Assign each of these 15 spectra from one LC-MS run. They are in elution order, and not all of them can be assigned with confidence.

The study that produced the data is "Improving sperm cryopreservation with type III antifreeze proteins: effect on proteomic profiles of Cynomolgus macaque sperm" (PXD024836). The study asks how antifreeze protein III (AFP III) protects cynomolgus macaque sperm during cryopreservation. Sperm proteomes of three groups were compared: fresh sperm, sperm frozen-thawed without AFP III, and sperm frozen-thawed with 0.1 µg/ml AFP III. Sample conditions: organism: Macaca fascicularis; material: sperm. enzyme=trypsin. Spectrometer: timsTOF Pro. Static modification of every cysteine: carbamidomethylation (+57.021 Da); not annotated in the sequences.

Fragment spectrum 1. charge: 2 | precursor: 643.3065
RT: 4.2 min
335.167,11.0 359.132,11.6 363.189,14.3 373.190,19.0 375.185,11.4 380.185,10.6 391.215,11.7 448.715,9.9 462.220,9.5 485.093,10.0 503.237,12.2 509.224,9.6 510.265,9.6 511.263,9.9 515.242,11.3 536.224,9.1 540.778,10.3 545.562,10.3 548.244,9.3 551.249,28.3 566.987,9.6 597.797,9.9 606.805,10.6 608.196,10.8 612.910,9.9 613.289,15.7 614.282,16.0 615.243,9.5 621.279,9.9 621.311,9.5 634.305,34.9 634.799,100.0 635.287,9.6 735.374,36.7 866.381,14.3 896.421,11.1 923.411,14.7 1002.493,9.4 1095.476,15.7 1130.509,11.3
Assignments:
510.27  y4
735.37  y6
391.22  b3
551.25  b4
462.22  b7++
634.31  precursor-H2O++
634.80  precursor-NH3++
Leading candidate: RPHCPQFSTR
Certainty: 90%
Formula: C54H84N20O15S | Cleavages seen: 4 of 9 | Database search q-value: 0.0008 | Precursor neutral mass: 1284.598 Da

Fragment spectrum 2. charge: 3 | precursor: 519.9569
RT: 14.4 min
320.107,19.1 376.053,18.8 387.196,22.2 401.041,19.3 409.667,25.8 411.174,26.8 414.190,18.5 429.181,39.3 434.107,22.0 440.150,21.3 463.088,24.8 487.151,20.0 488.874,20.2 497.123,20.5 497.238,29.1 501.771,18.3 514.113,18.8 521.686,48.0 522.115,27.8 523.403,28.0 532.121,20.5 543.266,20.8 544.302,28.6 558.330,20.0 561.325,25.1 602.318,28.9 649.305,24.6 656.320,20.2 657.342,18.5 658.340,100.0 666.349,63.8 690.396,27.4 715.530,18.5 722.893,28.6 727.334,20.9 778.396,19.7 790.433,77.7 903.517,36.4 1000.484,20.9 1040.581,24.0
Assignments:
561.33  y5
790.43  y7
903.52  y8
1040.58  y9
602.32  y10++
666.35  y11++
722.89  y12++
544.30  y5-NH3
657.34  y11-H2O++
429.18  internal QYH
Leading candidate: LIQYHLTQQTKGK
Certainty: 99%
Formula: C70H116N20O20 | Cleavages seen: 7 of 12 | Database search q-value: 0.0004 | Precursor neutral mass: 1556.849 Da

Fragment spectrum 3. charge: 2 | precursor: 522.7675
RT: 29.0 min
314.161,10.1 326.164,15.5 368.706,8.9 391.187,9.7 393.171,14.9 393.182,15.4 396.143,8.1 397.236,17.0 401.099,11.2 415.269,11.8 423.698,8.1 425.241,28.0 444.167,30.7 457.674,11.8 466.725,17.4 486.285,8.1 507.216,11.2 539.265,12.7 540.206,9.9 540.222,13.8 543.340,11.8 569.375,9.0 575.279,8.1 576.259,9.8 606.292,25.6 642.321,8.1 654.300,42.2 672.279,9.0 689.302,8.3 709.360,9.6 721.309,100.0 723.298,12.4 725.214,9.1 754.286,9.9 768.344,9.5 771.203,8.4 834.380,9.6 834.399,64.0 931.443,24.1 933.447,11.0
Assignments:
393.18  y3
507.22  y4
606.29  y5
721.31  y6
834.40  y7
931.44  y8
444.17  internal DVND
654.30  internal PLDVND
Leading candidate: IPLDVNDMK
Certainty: 99%
Formula: C45H77N11O15S | Cleavages seen: 6 of 8 | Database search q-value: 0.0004 | Precursor neutral mass: 1043.520 Da

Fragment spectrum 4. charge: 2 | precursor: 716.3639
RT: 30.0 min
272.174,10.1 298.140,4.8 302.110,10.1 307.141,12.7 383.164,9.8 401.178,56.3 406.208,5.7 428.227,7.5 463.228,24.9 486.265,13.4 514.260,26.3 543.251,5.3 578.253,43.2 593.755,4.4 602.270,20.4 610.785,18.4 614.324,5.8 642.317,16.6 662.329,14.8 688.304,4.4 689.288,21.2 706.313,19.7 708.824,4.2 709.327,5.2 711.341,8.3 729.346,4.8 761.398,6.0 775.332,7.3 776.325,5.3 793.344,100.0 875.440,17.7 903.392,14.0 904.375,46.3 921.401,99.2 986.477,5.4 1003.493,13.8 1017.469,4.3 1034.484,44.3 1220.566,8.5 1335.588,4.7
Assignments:
662.33  y6
761.40  y7
875.44  y8
1003.49  y9
986.48  b9
298.14  b3-H2O
Leading candidate: LSDLQNVSEGLEK
Certainty: 90%
Formula: C60H102N16O24 | Cleavages seen: 5 of 12 | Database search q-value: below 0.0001 | Precursor neutral mass: 1430.713 Da

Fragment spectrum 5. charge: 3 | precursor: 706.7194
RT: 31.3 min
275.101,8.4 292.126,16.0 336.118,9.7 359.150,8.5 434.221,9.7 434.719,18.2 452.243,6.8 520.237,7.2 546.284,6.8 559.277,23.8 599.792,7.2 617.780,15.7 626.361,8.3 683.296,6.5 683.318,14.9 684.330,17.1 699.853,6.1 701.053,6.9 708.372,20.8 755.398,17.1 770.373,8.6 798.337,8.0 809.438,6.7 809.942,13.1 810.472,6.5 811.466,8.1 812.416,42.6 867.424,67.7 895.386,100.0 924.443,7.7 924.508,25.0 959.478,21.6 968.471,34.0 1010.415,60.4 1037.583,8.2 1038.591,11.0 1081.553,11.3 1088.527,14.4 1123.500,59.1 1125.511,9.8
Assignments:
546.28  y4
770.37  y6
867.42  y7
434.22  y7++
968.47  y8
1081.55  y9
809.44  y14++
810.47  b8
924.51  b9
1037.58  b10
626.36  b12++
Leading candidate: AATEKPIVNIITPSHIEER
Certainty: 90%
Formula: C93H156N26O30 | Cleavages seen: 8 of 18 | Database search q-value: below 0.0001 | Precursor neutral mass: 2117.136 Da

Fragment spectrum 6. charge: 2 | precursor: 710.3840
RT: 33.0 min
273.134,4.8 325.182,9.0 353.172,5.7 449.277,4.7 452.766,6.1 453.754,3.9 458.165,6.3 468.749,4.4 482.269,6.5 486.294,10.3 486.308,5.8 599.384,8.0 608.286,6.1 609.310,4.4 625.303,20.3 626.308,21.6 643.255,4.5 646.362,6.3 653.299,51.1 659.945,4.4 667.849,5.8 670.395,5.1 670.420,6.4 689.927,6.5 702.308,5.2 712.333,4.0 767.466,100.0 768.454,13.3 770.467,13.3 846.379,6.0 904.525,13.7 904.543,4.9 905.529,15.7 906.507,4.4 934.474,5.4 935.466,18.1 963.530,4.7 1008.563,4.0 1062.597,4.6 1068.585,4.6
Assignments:
486.31  y4
599.38  y5
670.42  y6
767.47  y7
904.54  y8
452.77  y8++
653.30  b5
934.47  b8
646.36  y11-NH3++
325.18  a3
625.30  a5
Leading candidate: [-17.0265]-QQLYHPALPTLR
Certainty: 90%
Formula: C66H102N18O17 | Cleavages seen: 5 of 11 | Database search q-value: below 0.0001 | Precursor neutral mass: 1418.753 Da

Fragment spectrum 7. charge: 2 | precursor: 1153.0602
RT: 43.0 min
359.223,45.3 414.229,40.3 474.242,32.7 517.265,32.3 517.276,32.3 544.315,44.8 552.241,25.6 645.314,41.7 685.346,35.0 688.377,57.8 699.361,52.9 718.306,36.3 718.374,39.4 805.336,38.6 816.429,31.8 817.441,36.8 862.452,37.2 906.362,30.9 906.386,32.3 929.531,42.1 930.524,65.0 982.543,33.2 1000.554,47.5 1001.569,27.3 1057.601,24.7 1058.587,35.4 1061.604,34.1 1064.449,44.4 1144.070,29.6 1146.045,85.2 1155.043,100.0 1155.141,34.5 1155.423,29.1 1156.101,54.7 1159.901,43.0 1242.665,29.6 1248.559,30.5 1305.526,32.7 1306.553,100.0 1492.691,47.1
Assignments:
645.31  y7
805.34  y8
906.39  y9
1064.45  y11
1248.56  y13
474.24  b5
688.38  b7
816.43  b8
929.53  b9
1000.55  b10
1057.60  b11
982.54  b10-H2O
1144.07  precursor-H2O++
414.23  internal TQLA
Leading candidate: VSSLSLTQLAGPSSATCEPGAGSK
Certainty: 90%
Formula: C95H161N27O37S | Cleavages seen: 10 of 23 | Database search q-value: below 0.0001 | Precursor neutral mass: 2304.106 Da

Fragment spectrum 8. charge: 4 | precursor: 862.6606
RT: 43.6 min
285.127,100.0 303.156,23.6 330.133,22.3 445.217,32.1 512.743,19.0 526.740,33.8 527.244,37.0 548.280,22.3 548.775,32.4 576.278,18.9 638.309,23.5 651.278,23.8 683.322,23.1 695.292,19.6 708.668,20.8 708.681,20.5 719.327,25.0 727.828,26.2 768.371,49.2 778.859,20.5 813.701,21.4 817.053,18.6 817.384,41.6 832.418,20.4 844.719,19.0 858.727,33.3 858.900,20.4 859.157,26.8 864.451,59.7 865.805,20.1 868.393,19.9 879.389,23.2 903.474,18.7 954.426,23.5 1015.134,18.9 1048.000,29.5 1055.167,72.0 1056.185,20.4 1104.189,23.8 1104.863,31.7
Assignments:
768.37  y14++
832.42  y15++
1048.00  y20++
1055.17  y30+++
1104.19  y31+++
285.13  b2
445.22  b8++
526.74  b9++
576.28  b10++
727.83  b13++
527.24  b9++ isotope
Leading candidate: HFPEAGIHYVDSTTGDGKPLAEDYSGNISLEK
Certainty: 90%
Formula: C152H227N39O53 | Cleavages seen: 9 of 31 | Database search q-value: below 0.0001 | Precursor neutral mass: 3446.613 Da

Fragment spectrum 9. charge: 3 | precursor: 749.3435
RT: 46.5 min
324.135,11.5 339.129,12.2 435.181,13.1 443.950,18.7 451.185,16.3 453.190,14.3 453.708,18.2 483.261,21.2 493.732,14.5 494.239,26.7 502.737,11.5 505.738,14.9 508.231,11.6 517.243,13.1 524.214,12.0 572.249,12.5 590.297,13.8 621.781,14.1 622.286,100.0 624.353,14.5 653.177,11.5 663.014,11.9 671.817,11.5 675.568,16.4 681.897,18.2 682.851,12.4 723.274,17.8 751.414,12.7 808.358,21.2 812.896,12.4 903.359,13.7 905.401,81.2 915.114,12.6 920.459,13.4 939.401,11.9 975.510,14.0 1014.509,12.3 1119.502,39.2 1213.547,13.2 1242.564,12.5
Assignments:
808.36  y7
905.40  y8
502.74  y9++
1119.50  y10
524.21  b4
451.19  b7++
1242.56  b10
621.78  b10++
493.73  y9-H2O++
572.25  internal RHDY
Leading candidate: DRHDYVDLIDVPDSYNGPR
Certainty: 90%
Formula: C97H144N28O34 | Cleavages seen: 6 of 18 | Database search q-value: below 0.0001 | Precursor neutral mass: 2245.009 Da

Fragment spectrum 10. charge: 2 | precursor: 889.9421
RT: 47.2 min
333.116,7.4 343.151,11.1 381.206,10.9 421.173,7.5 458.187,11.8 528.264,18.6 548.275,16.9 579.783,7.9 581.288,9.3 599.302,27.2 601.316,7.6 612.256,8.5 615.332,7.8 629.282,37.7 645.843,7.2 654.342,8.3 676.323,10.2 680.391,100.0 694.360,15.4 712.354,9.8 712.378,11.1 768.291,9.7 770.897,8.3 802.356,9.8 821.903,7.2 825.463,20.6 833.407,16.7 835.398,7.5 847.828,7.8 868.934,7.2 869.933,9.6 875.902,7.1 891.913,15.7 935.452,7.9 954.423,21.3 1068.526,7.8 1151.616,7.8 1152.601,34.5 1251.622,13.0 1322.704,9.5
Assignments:
548.28  y4
954.42  y7
1251.62  y10
833.41  y14++
528.26  b5
599.30  b6
712.38  b7
825.46  b8
381.21  b4-H2O
581.29  b6-H2O
694.36  b7-H2O
Leading candidate: LPTSEALLDYQCQIK
Certainty: 90%
Formula: C78H127N19O26S | Cleavages seen: 6 of 14 | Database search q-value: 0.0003 | Precursor neutral mass: 1777.870 Da

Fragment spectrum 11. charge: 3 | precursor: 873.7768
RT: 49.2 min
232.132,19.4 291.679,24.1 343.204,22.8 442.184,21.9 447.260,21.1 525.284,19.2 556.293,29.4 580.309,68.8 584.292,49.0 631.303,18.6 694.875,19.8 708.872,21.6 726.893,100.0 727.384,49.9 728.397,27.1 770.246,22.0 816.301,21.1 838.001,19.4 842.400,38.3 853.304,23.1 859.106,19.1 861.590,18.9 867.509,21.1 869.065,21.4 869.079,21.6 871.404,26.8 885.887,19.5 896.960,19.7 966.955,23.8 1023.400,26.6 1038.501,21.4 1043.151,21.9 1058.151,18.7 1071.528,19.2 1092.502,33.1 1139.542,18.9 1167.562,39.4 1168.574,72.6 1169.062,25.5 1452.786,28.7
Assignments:
580.31  y6
727.38  y7
842.40  y8
1167.56  y11
584.29  y11++
343.20  b3
447.26  b9++
1452.79  b15
726.89  b15++
525.28  b11-H2O++
Leading candidate: VSRPPATLASSTGNLPEVDFPGPPGR
Certainty: 60%
Also possible: none of these (prob. 40%)
Precursor neutral mass: 2618.309 Da

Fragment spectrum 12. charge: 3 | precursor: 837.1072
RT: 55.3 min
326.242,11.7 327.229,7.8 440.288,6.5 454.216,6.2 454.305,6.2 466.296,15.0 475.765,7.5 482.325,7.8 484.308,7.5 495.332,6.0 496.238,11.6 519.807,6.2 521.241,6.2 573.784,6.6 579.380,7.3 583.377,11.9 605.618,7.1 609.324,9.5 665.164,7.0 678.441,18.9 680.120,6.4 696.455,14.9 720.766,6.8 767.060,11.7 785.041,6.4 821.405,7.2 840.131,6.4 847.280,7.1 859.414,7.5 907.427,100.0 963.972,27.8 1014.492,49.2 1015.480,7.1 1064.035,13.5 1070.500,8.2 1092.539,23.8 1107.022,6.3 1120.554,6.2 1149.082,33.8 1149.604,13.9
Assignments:
496.24  y4
609.32  y5
907.43  y16++
963.97  y17++
1014.49  y18++
1064.04  y19++
1092.54  y20++
1149.08  y21++
326.24  b3
482.33  b5
583.38  b6
696.46  b7
678.44  b7-H2O
Leading candidate: VILGVTIPADSNENHLQVIGYEK
Certainty: 90%
Formula: C112H181N29O36 | Cleavages seen: 8 of 22 | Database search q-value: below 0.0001 | Precursor neutral mass: 2508.300 Da

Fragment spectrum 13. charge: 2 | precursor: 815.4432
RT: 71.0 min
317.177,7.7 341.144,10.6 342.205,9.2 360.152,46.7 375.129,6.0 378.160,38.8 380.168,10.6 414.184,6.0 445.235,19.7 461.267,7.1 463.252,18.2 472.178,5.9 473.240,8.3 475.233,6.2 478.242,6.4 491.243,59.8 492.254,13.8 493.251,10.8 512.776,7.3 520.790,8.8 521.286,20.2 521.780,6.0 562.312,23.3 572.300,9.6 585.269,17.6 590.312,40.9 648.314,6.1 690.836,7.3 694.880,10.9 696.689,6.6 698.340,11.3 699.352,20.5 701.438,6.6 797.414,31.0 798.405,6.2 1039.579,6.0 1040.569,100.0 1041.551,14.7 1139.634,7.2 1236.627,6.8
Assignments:
1040.57  y9
520.79  y9++
1139.63  y10
378.16  b3
491.24  b4
590.31  b5
463.25  y8-H2O++
360.15  b3-H2O
572.30  b5-H2O
797.41  b7-H2O
341.14  internal PQD
375.13  internal QDM
461.27  internal TFLV
472.18  internal PQDM
473.24  internal DMIL
Leading candidate: ETFLVPQDMILVPK
Certainty: 60%
Also possible: none of these (prob. 40%)
Precursor neutral mass: 1628.872 Da

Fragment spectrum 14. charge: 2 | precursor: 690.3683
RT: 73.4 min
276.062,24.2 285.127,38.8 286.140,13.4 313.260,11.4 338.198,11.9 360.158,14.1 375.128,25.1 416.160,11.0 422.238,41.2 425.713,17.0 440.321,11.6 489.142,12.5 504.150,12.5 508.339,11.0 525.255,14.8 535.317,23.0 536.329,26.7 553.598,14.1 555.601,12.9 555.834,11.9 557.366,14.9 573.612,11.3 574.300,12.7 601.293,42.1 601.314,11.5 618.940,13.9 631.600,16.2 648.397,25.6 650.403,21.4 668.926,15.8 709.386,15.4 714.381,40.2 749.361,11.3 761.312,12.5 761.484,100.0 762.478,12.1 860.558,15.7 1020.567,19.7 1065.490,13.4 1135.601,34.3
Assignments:
422.24  y3
535.32  y4
648.40  y5
761.48  y6
860.56  y7
1020.57  y8
1135.60  y9
360.16  b3
375.13  internal DCV
Leading candidate: IMDCVLLLFQK
Certainty: 99%
Formula: C63H106N14O16S2 | Cleavages seen: 7 of 10 | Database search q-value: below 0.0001 | Precursor neutral mass: 1378.722 Da

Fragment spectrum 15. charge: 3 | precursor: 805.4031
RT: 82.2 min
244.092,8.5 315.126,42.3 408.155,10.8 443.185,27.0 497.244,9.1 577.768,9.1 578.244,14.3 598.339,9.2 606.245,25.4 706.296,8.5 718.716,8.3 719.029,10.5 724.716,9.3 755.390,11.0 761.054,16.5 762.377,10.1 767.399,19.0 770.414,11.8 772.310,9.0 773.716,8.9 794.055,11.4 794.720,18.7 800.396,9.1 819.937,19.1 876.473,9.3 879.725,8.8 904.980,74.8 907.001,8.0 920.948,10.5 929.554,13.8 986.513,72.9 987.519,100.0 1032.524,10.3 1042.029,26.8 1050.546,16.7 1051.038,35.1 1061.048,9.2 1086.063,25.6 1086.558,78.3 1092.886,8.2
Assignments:
929.55  y9
819.94  y15++
876.47  y16++
904.98  y17++
986.51  y18++
1050.55  y19++
1086.06  y20++
244.09  b2
315.13  b3
443.19  b4
606.25  b5
1042.03  y19-NH3++
1051.04  y19++ isotope
Leading candidate: DQAQYGLTDEVHQLEATIAALK
Certainty: 90%
Formula: C105H168N28O37 | Cleavages seen: 7 of 21 | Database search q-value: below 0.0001 | Precursor neutral mass: 2413.187 Da